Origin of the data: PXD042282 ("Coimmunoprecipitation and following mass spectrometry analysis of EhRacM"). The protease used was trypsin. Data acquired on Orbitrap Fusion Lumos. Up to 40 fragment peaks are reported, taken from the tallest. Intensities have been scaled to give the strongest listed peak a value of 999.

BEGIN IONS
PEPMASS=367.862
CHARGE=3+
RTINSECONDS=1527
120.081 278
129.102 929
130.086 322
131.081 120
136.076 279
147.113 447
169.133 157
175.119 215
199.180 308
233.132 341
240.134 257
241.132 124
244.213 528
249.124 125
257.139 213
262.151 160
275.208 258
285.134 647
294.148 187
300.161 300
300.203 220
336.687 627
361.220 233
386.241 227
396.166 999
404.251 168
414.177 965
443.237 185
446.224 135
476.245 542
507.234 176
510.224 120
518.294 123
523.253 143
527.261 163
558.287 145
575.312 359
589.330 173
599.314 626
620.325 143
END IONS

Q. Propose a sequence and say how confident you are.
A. HFELGNEKK, high, 99%

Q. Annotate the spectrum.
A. imm F at 120.081; y1-H2O at 129.102; y1-NH3 at 130.086; y1 at 147.113; a2 at 257.139; y2 at 275.208; b2 at 285.134; y3-H2O at 386.241; b3-H2O at 396.166; y3 at 404.251; b3 at 414.177; y4 at 518.294; b4 at 527.261; y5-NH3 at 558.287; y5 at 575.312

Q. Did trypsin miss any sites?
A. missed=1; after K8.

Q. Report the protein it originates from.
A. 60S ribosomal protein L44, putative (EHI_092120, C4LS99), residues 88 to 96.